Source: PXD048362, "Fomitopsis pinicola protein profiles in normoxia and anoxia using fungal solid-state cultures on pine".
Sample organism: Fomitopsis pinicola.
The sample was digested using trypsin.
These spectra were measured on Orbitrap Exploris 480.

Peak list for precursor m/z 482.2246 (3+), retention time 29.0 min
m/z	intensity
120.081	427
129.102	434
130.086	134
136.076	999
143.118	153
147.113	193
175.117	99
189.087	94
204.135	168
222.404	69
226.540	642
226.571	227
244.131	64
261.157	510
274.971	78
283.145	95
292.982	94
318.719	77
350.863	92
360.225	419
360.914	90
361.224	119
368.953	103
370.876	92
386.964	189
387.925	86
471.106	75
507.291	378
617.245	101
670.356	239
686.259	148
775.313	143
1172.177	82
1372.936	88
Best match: KDEDESAYFVGGK
How sure: secure
PTMs: none; Formula: C63H93N15O24; Matched intensity: 62%; Bond coverage: 8 of 12; Protein match: Hyaluronan/mRNA-binding protein domain-containing protein (FOMPIDRAFT_1021960, S8EJ80); Residues: 264-276; Neutral mass: 1443.652 Da
Peak annotations: Imm-F at 120.081, y_1-18 at 129.102, y_1-17 at 130.086, Imm-Y at 136.076, y_1 at 147.113, y_2 at 204.135, b_2 at 244.131, y_3 at 261.157, y_4 at 360.225, y_5 at 507.291, b_5 at 617.245, y_6 at 670.356, b_6-18 at 686.259, b_7 at 775.313